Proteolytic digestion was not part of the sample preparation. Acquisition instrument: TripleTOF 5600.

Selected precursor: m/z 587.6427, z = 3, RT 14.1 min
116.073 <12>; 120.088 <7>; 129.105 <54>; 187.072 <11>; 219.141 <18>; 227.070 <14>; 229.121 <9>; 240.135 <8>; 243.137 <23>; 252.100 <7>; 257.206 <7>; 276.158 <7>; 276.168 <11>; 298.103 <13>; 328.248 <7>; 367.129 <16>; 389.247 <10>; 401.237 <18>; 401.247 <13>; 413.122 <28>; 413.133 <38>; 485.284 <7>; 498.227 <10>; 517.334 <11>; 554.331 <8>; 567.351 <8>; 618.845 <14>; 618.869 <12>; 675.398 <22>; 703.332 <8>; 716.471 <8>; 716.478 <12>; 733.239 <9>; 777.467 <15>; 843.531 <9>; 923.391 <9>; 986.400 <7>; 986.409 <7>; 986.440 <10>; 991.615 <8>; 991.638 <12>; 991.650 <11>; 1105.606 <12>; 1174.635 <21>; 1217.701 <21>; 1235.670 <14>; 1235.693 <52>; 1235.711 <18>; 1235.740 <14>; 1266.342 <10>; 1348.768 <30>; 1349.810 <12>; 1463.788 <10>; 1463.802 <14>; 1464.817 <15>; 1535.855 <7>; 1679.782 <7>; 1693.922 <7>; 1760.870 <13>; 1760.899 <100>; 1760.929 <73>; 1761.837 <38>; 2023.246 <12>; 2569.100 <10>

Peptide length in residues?
The peptide is 15 residues long.

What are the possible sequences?
[Gln->pyro-Glu]-QDADIEDFKAKKKEL (prob. 0.99)

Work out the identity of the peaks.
{"b(2)": 227.070, "y(2)-H2O": 243.137, "b(3)": 298.103, "y(3)": 389.247, "b(4)": 413.133, "y(4)": 517.334, "y(6)": 716.471, "y(8)": 991.638, "y(10)-H2O": 1217.701, "y(10)": 1235.693, "y(11)": 1348.768, "y(12)": 1463.802, "y(12) 13C": 1464.817, "p": 1760.899}

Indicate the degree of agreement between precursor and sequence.
Theory gives m/z 587.6404; the error is then +4.0 ppm.

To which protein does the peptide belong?
Endoplasmic reticulum chaperone BiP (HSPA5, P11021), residues 609 to 623.

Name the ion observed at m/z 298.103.
Identity of m/z 298.103: b(3) - the first 3 residues (QDA), charge 1+.

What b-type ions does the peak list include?
b2, b3 and b4.